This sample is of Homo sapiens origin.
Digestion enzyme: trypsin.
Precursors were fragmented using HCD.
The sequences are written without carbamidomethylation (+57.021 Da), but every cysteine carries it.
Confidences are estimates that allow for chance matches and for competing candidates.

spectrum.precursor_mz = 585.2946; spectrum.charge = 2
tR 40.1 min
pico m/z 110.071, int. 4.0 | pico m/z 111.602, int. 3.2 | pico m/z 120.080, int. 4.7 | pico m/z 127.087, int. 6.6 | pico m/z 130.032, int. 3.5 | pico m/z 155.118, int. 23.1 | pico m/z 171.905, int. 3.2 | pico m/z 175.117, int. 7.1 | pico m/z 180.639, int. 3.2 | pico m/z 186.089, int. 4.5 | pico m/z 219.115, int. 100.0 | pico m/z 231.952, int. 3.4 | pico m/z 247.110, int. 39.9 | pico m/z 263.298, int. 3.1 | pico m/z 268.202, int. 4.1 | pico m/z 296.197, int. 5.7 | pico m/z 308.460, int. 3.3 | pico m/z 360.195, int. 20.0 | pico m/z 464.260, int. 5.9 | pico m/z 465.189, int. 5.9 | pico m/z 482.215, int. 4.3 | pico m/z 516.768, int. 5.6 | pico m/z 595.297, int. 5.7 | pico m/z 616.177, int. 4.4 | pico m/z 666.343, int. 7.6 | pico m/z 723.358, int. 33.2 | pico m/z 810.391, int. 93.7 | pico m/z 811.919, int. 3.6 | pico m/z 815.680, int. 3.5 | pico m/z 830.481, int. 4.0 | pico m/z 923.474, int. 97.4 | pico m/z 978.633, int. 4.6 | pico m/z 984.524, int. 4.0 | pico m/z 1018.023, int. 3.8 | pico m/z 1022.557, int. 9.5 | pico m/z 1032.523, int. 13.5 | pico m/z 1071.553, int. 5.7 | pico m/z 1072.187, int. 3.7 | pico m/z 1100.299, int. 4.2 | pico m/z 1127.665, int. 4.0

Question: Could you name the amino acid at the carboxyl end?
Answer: Arginine [R].

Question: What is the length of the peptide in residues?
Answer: It contains 10 residues.

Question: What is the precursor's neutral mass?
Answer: 1168.575 Da, found by subtracting 1.00728 from the m/z and multiplying the difference by 2.

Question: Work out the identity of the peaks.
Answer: 175.12 [y1], 482.22 [y3], 595.30 [y4], 666.34 [y5], 723.36 [y6], 810.39 [y7], 923.47 [y8], 247.11 [b2], 360.20 [b3], 465.19 [y3-17], 296.20 [b3-64], 219.12 [a2], 120.08 [Imm-F]

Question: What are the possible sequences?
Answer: M(+15.99)VLSGALCFR
Estimated confidence: 0.99
Could also be: -